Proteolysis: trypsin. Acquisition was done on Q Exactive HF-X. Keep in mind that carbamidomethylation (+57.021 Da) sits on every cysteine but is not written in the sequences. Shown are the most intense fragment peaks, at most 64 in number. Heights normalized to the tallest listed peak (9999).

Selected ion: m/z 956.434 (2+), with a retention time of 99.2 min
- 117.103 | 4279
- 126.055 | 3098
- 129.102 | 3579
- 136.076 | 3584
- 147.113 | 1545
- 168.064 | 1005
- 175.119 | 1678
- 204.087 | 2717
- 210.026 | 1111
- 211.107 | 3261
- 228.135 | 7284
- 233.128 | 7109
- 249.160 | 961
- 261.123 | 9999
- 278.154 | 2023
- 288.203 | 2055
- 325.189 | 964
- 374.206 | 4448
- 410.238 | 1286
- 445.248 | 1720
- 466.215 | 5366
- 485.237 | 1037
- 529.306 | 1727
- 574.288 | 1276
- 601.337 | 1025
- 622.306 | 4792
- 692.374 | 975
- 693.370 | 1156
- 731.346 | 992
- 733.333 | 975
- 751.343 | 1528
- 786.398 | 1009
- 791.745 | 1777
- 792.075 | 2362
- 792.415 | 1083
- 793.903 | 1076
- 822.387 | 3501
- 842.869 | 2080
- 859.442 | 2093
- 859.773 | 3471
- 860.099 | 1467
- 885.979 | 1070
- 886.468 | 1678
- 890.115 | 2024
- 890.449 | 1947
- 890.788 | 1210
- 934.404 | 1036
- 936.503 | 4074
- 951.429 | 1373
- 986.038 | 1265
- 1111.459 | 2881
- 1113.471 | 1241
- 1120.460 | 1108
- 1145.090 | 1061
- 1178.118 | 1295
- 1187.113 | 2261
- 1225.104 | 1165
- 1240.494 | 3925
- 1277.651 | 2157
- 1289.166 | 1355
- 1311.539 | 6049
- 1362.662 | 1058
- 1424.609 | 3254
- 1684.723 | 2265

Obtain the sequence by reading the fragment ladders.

Precursor: m/z 956.434; charge: 2+; neutral mass: 1910.853 Da.

Stepping through the y ions from the C-terminus, beginning from water plus a proton (19.018):
y1 147.113: +128.095 = K
y2 278.154: +131.041 = M
y4 466.215: +188.061 = a mass that would fit G + M, or S + T
y 622.306: +156.091 = a mass that would fit R, or G + V
y 751.343: +129.037 = E
y 822.387: +71.044 = A
y 951.429: +129.042 = E
y 1111.459: +160.030 = C(+57.02)
y 1240.494: +129.035 = E
y 1311.539: +71.045 = A
y 1424.609: +113.070 = L/I
y 1684.723: +260.114 = a mass that would fit L/I + M(+15.99), or P + Y
The whole peptide (MH+) lies 227.14 above the last y ion, matching a mass that would fit A + R, or L/I + N, or Q + V

The b-ion series, read from the N-terminus, with a start of 1.007 (one proton):
b2 228.135: +227.128 = a mass that would fit A + R, or L/I + N, or Q + V
b3 325.189: +97.054 = P
b5 601.337: +276.148 = a mass that would fit L/I + Y

Across the two ladders, b 325.189 to the complement of y 1424.609: 163.07 = Y

Together the steps give [227.128 Da]PYLAECEAE[156.091 Da][188.061 Da]MK, with each open stretch written as its mass. Each L may be isoleucine.

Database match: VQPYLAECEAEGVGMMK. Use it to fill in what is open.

The gap of 227.128 is VQ, calculated 227.127.
The gap of 156.091 is GV, calculated 156.090.
The gap of 188.061 is GM, calculated 188.062.
Total: 1910.858 Da calculated, 1910.853 Da from the precursor.

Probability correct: 99%
Explained peaks:
129.102	y1-H2O
136.076	Y immonium
147.113	y1
211.107	b2-NH3
228.135	b2
261.123	y2-NH3
278.154	y2
325.189	b3
374.206	internal-PYL
445.248	internal-PYLA
466.215	y4
574.288	internal-PYLAE
601.337	b5
622.306	y6
733.333	y7-H2O
751.343	y7
822.387	y8
842.869	y15^2
934.404	y9-NH3
951.429	y9
1111.459	y10
1240.494	y11
1311.539	y12
1424.609	y13
1684.723	y15